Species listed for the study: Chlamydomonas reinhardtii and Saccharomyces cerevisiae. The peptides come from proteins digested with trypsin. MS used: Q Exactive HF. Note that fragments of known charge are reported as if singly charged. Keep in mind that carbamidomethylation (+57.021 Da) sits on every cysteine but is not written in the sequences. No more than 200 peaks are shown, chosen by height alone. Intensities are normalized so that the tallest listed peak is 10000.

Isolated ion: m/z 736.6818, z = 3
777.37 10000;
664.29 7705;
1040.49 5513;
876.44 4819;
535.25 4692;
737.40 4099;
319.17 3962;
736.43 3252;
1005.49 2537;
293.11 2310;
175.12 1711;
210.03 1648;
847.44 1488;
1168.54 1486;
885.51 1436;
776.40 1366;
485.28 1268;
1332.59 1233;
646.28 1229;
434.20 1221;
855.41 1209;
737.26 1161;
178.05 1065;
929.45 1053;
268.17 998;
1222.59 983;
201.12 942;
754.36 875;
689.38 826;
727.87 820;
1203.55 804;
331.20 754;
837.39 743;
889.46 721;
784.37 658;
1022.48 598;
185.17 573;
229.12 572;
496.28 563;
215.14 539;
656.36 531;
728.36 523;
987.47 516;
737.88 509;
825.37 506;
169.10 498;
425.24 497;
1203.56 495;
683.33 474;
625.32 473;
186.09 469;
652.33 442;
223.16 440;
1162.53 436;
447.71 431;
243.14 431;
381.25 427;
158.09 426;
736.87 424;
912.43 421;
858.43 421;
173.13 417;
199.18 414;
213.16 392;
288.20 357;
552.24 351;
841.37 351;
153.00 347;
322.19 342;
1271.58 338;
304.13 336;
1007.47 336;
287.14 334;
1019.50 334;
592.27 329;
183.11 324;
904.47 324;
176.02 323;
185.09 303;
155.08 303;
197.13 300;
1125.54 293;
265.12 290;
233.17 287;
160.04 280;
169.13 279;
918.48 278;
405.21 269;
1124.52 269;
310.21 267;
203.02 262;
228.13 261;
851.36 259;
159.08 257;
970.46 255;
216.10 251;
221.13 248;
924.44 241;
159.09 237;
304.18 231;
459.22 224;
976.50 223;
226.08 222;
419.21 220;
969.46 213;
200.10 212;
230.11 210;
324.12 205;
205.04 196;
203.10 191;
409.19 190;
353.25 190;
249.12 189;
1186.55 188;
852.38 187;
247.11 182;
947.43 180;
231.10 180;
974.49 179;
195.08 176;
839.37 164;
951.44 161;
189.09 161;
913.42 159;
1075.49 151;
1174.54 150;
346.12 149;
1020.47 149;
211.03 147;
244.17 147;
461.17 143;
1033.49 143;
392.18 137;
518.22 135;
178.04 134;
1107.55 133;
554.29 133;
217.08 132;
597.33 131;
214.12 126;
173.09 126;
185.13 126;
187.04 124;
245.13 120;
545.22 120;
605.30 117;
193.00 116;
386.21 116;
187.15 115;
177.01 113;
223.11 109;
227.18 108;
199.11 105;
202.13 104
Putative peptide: APVIDEETGQYEVLETDGSR, 99%
Chemical formula: C93H146N24O38
Calculated monoisotopic mass: 2207.0230 Da
Mass error: +0.3 ppm
Explained intensity: 60%
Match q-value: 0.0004
Protein match: Serine/threonine-protein kinase RIO1 (RIO1, Q12196)
Position in protein: 100-119
Species: Saccharomyces cerevisiae
Assigned peaks: y1 (175.12); y3 (319.17); y4 (434.20); y5 (535.25); y6 (664.29); y7 (777.37); y8 (876.44); y9 (1005.49); y10 (1168.54); y18^2 (1020.47); b2 (169.10); b3 (268.17); b4 (381.25); b5 (496.28); b6 (625.32); b7 (754.36); b8 (855.41); b9 (912.43); b10 (1040.49); b11 (1203.55); b12 (1332.59); y1-17 (158.09); y2-17 (245.13); y5-17 (518.22); y6-18 (646.28); y8-18 (858.43); y9-18 (987.47); b8-18 (837.39); b10-18 (1022.48); a4 (353.25); a6 (597.33); TG internal (159.08); PV-28 internal (169.13); VI-28 internal (185.17); GQ internal (186.09); TD-28 internal (189.09); PV internal (197.13); ID-28 internal (201.12); ET-28 internal (203.10); VI internal (213.16); LE-28 internal (215.14); TD internal (217.08); ID internal (229.12); ET internal (231.10); LE internal (243.14); YE-28 internal (265.12); TGQ internal (287.14); YE internal (293.11); PVI internal (310.21); ETD internal (346.12); YEV internal (392.18); PVID internal (425.24); PVIDEE internal (683.33); ID-28 internal isotope (202.13)